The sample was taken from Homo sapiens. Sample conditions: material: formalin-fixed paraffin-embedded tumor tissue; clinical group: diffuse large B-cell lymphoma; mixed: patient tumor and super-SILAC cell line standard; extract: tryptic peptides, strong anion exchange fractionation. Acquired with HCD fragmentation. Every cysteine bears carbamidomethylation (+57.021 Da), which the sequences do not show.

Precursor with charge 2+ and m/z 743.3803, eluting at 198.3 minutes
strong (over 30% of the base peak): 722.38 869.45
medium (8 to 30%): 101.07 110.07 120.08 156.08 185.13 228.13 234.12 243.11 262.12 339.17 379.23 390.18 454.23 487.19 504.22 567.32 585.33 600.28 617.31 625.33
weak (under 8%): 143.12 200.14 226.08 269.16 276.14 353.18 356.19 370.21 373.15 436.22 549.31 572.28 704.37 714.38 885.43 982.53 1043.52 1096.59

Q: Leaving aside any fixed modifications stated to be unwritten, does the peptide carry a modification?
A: None.

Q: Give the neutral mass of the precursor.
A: 1484.746 Da, calculated as (m/z − 1.00728) × 2.

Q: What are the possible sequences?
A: NFQNIFPPSATLH
Probability correct: 99%
Lower-ranked matches: none found

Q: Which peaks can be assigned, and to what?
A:
156.08 y1
269.16 y2
370.21 y3
625.33 y6
722.38 y7
869.45 y8
982.53 y9
1096.59 y10
262.12 b2
390.18 b3
504.22 b4
617.31 b5
704.37 y7-H2O
373.15 b3-NH3
487.19 b4-NH3
600.28 b5-NH3
234.12 a2
200.14 NI-CO internal
228.13 NI internal
243.11 QN internal
276.14 FQ internal
353.18 PPSA internal
356.19 QNI internal
454.23 PPSAT internal
567.32 PPSATL internal
101.07 Q immonium
110.07 H immonium
120.08 F immonium